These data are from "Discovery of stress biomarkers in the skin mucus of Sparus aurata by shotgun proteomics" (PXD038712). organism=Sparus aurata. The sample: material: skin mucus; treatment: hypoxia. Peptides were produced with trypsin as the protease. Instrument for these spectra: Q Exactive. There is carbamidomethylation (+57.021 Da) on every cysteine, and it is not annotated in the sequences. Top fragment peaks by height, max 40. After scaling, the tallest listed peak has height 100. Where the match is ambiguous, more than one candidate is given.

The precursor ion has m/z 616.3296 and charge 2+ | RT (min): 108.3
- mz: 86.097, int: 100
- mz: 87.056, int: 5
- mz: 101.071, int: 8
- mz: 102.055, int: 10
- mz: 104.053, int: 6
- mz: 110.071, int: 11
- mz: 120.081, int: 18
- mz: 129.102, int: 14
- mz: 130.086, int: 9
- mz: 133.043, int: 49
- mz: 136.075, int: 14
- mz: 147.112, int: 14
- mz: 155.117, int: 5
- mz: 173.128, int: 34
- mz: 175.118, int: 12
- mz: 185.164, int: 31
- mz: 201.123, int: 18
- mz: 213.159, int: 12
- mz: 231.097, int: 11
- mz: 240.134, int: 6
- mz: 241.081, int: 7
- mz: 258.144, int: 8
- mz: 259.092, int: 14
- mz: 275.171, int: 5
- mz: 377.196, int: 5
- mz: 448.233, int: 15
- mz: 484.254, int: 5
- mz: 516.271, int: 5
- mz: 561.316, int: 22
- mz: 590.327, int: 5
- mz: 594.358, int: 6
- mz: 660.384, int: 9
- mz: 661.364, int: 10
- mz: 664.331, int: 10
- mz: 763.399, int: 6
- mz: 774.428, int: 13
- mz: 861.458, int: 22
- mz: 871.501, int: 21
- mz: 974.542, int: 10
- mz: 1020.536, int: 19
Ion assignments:
147.112,y1
275.171,y2
661.364,y5
871.501,y7
516.271,y8²⁺
201.123,b2
129.102,y1-H2O
130.086,y1-NH3
258.144,y2-NH3
173.128,a2
484.254,int(LCPI)
86.097,imm. L/I
101.071,imm. Q
133.043,imm. C(cam)
Candidate: SLCPISWIQK (0.99)
Molecular formula: C56H90N14O15S
Monoisotopic mass: 1230.6431 Da
Error: +1.3 ppm
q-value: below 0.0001
Neutral mass: 1230.645 Da
Further peaks fit a co-eluting peptide: EELSNVLAAMR (2+, m/z 616.82): y1 175.118, b2 259.092, y3 377.196, y4 448.233, y5 561.316, y6 660.384, y7 774.428, y8 861.458, y9 974.542